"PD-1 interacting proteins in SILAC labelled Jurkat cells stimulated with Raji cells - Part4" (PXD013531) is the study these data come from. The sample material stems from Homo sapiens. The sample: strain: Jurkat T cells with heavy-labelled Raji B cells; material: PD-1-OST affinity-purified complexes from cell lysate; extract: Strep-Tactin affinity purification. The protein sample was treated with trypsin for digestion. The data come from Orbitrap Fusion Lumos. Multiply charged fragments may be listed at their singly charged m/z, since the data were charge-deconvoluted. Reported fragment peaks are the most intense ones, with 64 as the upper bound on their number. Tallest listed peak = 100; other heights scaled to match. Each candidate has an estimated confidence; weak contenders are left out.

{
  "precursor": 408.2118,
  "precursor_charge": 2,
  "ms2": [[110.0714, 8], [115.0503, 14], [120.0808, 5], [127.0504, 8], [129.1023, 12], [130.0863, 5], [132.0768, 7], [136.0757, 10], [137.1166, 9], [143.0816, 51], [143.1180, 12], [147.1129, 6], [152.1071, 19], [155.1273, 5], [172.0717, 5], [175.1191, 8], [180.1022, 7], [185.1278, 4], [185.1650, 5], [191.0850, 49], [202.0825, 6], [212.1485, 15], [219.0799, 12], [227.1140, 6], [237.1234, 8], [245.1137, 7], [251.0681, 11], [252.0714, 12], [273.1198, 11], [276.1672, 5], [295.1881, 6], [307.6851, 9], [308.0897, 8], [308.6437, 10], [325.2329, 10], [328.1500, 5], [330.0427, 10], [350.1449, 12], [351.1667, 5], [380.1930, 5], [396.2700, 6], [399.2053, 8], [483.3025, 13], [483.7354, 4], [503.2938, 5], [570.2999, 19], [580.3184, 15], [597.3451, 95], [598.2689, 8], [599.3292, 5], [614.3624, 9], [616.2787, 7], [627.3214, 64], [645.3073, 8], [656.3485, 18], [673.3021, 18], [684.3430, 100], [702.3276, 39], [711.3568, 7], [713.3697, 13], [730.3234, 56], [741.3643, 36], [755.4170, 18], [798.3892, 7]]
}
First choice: SMNSALGK(+8.01)
Match probability: 99%
Next best: nothing close
PTMs: a heavy SILAC label on K8
Formula: C26[13C]6H58N8[15N]2O12S
Calculated monoisotopic mass: 814.4098 Da
Cleavages seen: 6 of 7
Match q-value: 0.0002
Protein's organism: Homo sapiens
Observed mass: 814.409 Da
Peak identities: 155.1273 (y1 +K(+8.01)) | 212.1485 (y2 +G) | 325.2329 (y3 +L) | 396.2700 (y4 +A) | 483.3025 (y5 +S) | 597.3451 (y6 +N) | 219.0799 (b2 +SM) | 137.1166 (y1-H2O) | 580.3184 (y6-NH3) | 711.3568 (y7-NH3) | 191.0850 (a2) | 399.2053 (p-H2O²⁺) | 273.1198 (internal NSA)